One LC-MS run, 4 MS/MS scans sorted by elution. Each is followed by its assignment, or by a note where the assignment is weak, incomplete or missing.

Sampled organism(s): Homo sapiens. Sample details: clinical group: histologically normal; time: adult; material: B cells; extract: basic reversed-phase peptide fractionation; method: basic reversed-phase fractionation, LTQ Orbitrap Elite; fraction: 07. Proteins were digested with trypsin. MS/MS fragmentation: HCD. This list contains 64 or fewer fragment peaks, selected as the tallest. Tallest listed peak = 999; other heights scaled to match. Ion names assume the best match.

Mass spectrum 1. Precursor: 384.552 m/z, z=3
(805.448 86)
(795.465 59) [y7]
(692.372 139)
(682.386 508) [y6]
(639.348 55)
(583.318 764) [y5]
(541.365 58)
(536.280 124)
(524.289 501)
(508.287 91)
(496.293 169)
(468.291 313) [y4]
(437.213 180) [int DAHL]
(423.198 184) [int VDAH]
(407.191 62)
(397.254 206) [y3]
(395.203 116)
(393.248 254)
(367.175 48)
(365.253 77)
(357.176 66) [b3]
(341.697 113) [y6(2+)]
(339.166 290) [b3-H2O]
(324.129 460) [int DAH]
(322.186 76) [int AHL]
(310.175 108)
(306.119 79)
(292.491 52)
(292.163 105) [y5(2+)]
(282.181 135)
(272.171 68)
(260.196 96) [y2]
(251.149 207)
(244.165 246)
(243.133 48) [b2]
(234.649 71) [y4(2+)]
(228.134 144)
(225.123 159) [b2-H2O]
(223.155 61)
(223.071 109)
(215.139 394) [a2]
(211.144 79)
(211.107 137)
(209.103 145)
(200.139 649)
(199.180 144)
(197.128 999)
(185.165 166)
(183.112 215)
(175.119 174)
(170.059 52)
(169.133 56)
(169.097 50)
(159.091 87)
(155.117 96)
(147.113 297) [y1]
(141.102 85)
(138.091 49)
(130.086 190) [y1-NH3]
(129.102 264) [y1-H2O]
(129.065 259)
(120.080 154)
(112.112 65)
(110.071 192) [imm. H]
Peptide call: EINLVDAHLK, 99%
Molecular formula: C51H86N14O16
Calculated monoisotopic mass: 1150.6346 Da
Bonds covered: 8 of 9

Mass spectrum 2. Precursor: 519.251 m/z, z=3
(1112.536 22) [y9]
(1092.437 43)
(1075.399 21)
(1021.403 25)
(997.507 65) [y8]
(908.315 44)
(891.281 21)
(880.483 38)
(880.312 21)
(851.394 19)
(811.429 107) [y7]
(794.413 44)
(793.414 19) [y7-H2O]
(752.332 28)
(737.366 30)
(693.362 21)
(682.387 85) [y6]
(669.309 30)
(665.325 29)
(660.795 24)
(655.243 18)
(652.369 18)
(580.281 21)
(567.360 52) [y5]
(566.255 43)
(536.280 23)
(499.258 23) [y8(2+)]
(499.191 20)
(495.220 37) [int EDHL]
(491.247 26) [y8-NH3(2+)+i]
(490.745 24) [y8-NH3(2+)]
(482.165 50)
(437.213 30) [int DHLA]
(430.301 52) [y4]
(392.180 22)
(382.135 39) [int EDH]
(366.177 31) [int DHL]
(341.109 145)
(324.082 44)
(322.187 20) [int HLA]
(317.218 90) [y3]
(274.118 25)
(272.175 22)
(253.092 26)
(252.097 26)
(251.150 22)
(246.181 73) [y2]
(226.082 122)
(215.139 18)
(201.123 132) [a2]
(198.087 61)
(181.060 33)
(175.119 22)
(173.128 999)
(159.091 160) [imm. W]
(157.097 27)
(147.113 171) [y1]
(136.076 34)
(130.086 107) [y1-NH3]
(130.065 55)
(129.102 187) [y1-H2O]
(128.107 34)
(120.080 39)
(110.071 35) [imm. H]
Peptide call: N(deam)LTNDWEDHLAVK, 65%; or NLTN(deam)DWEDHLAVK, 35%

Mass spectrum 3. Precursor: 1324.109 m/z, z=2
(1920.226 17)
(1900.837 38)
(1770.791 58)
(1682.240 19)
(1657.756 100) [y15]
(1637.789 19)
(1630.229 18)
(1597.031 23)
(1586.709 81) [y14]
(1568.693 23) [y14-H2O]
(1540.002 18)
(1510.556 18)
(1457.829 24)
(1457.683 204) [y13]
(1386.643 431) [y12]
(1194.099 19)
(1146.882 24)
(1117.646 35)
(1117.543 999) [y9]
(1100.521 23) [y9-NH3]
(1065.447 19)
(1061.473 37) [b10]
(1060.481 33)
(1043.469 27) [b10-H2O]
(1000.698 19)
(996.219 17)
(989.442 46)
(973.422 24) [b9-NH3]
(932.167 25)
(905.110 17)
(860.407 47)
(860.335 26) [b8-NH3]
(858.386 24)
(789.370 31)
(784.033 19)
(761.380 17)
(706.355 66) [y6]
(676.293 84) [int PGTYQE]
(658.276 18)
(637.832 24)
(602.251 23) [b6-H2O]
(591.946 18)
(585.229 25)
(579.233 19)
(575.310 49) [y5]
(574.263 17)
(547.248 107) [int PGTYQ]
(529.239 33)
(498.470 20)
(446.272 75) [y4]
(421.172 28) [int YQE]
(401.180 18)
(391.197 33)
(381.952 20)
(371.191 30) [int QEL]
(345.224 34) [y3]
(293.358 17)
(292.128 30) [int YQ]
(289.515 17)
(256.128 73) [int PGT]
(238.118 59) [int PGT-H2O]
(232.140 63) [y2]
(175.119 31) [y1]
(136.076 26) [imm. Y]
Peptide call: NSPGTYQELAEAPGDPQWMETIGR, 90%
Molecular formula: C114H171N31O40S
Calculated monoisotopic mass: 2646.2020 Da
Bonds covered: 11 of 23

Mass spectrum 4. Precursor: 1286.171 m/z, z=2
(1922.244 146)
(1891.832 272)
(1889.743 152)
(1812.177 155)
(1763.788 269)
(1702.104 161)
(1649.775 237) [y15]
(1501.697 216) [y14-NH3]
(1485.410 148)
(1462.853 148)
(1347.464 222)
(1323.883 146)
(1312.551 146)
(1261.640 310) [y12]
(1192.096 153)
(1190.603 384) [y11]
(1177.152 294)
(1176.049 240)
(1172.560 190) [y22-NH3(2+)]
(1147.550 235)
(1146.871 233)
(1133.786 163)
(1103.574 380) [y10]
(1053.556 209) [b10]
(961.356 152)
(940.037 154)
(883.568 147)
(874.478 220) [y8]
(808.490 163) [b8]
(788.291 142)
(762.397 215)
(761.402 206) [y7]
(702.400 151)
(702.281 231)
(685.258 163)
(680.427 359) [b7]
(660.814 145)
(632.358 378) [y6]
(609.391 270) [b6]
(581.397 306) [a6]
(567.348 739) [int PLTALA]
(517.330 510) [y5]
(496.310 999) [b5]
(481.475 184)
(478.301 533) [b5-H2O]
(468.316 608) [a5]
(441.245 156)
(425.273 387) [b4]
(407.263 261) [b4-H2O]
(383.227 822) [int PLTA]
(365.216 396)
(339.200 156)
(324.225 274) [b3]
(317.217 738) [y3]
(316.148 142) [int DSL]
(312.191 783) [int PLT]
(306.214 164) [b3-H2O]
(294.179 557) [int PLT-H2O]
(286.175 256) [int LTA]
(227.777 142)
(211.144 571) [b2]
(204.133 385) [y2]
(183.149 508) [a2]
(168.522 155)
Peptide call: LPLTALAQNMQEASTQLEDSLLGK, 99%
Molecular formula: C110H187N29O39S
Calculated monoisotopic mass: 2570.3262 Da
Bonds covered: 18 of 23